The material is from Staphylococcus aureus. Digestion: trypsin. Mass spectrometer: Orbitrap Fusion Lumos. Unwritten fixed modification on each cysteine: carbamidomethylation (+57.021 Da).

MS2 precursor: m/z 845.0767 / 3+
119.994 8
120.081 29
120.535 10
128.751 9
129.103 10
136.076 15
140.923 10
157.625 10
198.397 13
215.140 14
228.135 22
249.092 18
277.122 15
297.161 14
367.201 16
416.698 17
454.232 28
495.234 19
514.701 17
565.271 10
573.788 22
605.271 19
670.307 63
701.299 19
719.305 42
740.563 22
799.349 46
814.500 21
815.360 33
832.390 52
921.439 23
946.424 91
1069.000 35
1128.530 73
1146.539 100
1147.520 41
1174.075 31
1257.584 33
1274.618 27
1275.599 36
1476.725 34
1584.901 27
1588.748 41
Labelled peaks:
mz,ion
367.201,y3
454.232,y4
670.307,y6
799.349,y7
946.424,y8
1588.748,y14
249.092,b2
605.271,b5
719.305,b6
832.390,b7
1146.539,b10
129.103,y1-H2O
565.271,y5-H2O
1257.584,y11-NH3
701.299,b6-H2O
815.360,b7-NH3
1128.530,b10-H2O
228.135,internal LN
120.081,imm F
136.076,imm Y
Proposed peptide: M[Oxidation]TELNNIINSLQSLFESESGYK (confidence 99%)
PTMs: oxidation on M1 | Chemical formula: C109H173N27O40S | Precursor mass error: +1.1 ppm | Matched intensity: 62% | Cleavages seen: 11 of 21 | Measured neutral mass: 2532.208 Da | Residues the ladder does not order: M1-T2, E3-N5, N9-S10, L11-L14, S17-E18, G20-K22